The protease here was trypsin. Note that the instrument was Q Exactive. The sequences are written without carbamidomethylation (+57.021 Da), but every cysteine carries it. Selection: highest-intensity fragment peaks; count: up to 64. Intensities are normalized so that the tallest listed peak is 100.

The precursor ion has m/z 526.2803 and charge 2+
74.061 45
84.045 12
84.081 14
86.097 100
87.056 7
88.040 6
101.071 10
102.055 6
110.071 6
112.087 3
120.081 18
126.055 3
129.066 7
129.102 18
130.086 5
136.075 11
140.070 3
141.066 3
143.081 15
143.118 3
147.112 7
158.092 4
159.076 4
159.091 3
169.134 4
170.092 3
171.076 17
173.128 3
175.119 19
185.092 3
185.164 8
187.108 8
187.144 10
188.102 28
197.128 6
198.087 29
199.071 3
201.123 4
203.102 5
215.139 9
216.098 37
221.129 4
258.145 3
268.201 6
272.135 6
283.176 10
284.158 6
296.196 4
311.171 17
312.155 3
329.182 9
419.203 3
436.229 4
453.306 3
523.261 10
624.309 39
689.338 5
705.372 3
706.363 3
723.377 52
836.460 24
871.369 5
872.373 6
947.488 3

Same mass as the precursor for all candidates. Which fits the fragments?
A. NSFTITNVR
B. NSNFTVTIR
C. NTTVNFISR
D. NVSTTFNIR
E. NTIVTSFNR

Option E.

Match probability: 0.99
Ions assigned:
mz,ion
74.061,imm T
86.097,imm L/I
87.056,a1
112.087,imm R-NH3
120.081,imm F
158.092,y1-NH3
173.128,internal VT-CO
175.119,y1
187.144,internal TI-CO
188.102,a2
197.128,internal TI-H2O
198.087,b2-H2O
199.071,b2-NH3
201.123,internal VT
215.139,internal TI
216.098,b2
272.135,y2-NH3
311.171,b3-H2O
312.155,b3-NH3
329.182,b3
419.203,y3-NH3
436.229,y3
523.261,y4
624.309,y5
705.372,y6-H2O
723.377,y6
836.460,y7